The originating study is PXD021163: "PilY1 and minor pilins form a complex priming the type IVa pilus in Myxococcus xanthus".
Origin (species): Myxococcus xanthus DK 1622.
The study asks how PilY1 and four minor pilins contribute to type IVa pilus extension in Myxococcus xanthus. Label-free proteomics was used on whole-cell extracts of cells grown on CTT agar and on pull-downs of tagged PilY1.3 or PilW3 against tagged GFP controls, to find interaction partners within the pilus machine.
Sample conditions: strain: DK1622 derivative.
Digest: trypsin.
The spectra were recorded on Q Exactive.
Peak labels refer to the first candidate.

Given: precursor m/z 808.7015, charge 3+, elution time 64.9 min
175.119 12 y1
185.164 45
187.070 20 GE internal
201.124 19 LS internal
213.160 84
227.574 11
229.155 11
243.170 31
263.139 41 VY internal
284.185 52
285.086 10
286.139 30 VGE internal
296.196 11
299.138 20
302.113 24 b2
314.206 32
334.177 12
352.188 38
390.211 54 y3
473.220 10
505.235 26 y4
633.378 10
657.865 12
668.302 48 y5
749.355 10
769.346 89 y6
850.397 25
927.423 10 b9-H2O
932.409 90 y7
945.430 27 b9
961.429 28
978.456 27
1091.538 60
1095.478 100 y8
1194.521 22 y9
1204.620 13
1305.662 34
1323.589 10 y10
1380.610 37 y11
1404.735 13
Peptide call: WDLSDSVAAVGEVYYTYDTNR
Match confidence: confident, 99%
Elemental formula: C108H154N26O38 | Calculated monoisotopic mass: 2423.0917 Da | Precursor mass error: -3.7 ppm | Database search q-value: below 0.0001 | Protein: DUF1302 domain-containing protein (MXAN_2659, Q1D8Z5) | Residues: 460-480 | Neutral mass: 2423.083 Da | Order taken from the database: W1-D2, L3-A9, T19-N20
Likely also present: VLVTLLQTMQDLDK, 2+, precursor 808.95. Ions: b2 213.160, y7 850.397, y8 978.456, y9 1091.538, y10 1204.620, y11 1305.662, y12 1404.735